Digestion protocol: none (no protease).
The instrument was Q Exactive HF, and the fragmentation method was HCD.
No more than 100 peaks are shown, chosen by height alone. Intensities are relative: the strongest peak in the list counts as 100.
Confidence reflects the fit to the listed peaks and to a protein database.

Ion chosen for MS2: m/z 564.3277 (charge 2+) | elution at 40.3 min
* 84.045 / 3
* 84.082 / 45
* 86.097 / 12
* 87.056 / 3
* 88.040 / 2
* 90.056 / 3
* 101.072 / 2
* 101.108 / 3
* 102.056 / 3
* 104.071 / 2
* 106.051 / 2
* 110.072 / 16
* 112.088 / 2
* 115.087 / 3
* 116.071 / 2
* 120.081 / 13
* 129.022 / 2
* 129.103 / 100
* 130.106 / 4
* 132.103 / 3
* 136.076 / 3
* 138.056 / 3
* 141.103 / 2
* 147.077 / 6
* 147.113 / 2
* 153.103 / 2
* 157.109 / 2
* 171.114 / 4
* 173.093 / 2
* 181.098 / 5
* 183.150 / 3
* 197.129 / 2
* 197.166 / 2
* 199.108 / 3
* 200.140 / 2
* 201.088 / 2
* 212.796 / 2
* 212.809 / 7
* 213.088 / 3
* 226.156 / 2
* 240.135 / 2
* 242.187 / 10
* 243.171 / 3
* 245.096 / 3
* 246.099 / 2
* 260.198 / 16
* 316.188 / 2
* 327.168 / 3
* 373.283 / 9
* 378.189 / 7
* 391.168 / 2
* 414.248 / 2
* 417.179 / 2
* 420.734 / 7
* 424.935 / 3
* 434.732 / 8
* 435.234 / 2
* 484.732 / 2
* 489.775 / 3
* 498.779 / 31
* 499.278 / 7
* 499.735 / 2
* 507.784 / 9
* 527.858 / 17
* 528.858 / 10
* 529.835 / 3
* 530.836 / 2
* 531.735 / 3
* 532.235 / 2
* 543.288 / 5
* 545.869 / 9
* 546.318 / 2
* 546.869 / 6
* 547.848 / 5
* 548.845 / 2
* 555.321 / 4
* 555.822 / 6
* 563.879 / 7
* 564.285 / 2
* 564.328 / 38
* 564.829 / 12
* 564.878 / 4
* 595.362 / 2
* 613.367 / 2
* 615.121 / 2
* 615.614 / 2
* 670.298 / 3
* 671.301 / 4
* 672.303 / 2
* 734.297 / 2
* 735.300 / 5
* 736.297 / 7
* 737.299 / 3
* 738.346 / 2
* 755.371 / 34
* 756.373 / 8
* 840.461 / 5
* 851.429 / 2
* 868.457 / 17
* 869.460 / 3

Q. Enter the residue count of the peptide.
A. Residues: 9.

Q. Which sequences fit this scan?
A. REKEPDLKL - 0.99

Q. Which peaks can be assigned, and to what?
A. 84.045: imm. E-H2O | 84.082: imm. K-NH3 | 86.097: imm. L/I | 88.040: imm. D | 101.108: imm. K | 102.056: imm. E | 112.088: imm. R-NH3 | 132.103: y1 | 242.187: y2-H2O | 243.171: y2-NH3 | 260.198: y2 | 373.283: y3 | 378.189: b6^2 | 414.248: b3 | 434.732: b7^2 | 435.234: b7^2 13C | 489.775: b8-H2O^2 | 498.779: b8^2 | 499.278: b8^2 13C | 543.288: b4 | 555.321: p-H2O^2 | 555.822: p-H2O^2 13C | 564.328: p^2 | 564.829: p^2 13C | 738.346: b6-NH3 | 755.371: b6 | 756.373: b6 13C | 840.461: a7 | 851.429: b7-NH3 | 868.457: b7 | 869.460: b7 13C

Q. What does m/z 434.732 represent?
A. m/z 434.732 = b7^2; the first 7 residues (REKEPDL), charge 2+.

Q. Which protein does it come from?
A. Calcineurin-binding protein cabin-1 (CABIN1, Q9Y6J0), residues 253 to 261.

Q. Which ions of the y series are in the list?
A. y1, y2 and y3.